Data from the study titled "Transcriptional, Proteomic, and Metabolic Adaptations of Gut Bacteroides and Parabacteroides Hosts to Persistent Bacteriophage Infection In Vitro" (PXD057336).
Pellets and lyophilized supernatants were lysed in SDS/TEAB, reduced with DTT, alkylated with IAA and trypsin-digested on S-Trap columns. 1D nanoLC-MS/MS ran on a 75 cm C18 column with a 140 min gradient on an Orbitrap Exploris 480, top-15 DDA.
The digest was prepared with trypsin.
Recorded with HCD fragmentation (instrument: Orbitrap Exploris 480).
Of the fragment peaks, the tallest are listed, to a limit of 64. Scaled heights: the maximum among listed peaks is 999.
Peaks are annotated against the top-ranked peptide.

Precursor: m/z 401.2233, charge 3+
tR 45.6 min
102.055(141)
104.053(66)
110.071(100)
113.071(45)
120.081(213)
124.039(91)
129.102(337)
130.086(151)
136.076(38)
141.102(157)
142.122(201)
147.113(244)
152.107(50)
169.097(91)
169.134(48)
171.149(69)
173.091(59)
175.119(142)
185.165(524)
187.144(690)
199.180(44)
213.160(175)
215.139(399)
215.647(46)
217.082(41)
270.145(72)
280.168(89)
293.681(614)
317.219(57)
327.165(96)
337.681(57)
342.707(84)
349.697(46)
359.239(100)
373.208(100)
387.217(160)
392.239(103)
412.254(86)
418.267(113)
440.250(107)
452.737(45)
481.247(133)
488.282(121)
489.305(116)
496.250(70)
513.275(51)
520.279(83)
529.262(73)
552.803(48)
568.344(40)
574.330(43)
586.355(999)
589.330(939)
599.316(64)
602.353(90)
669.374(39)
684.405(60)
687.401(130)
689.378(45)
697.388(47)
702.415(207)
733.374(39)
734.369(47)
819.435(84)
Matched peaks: imm E = 102.055 | imm F = 120.081 | y1-H2O = 129.102 | y1-NH3 = 130.086 | a2 = 141.102 | y1 = 147.113 | b2 = 169.097 | b3 = 270.145 | y3 = 373.208 | y4 = 520.279 | y10(2+) = 552.803 | y7 = 819.435
Ranked matches:
  PATINGKFPEK (90%)
Theoretical neutral mass: 1200.6503 Da
Explained intensity: 18%
Cleavages seen: 7 of 10
Observed mass: 1200.648 Da
Peptide ends: one end was not made by the enzyme
Order not shown by the fragments: N5-K7, P9-E10